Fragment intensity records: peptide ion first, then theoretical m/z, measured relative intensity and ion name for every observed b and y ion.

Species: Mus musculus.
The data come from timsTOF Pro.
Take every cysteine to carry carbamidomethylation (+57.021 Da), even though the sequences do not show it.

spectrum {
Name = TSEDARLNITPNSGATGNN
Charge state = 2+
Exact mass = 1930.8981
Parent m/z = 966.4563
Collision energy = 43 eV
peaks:
304.125 ... 586 <y3>
405.173 ... 473 <y4>
433.157 ... 556 <b4>
476.210 ... 390 <y5>
533.231 ... 315 <y6>
620.263 ... 173 <y7>
660.295 ... 293 <b6>
734.306 ... 390 <y8>
773.379 ... 278 <b7>
831.359 ... 526 <y9>
887.422 ... 421 <b8>
932.407 ... 999 <y10>
1000.506 ... 398 <b9>
1101.553 ... 165 <b10>
}

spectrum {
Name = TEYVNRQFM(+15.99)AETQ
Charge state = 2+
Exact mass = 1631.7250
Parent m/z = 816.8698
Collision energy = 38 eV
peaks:
377.167 ... 999 <y3>
493.229 ... 587 <b4>
742.308 ... 555 <y6>
763.373 ... 143 <b6>
870.366 ... 143 <y7>
891.432 ... 571 <b7>
1038.500 ... 476 <b8>
}

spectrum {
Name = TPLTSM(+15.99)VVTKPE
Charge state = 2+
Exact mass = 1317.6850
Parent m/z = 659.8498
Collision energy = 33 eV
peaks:
312.192 ... 405 <b3>
373.208 ... 480 <y3>
474.256 ... 519 <y4>
672.393 ... 114 <y6>
819.428 ... 771 <y7>
845.444 ... 999 <b8>
906.460 ... 291 <y8>
946.491 ... 506 <b9>
1007.508 ... 291 <y9>
1074.586 ... 544 <b10>
}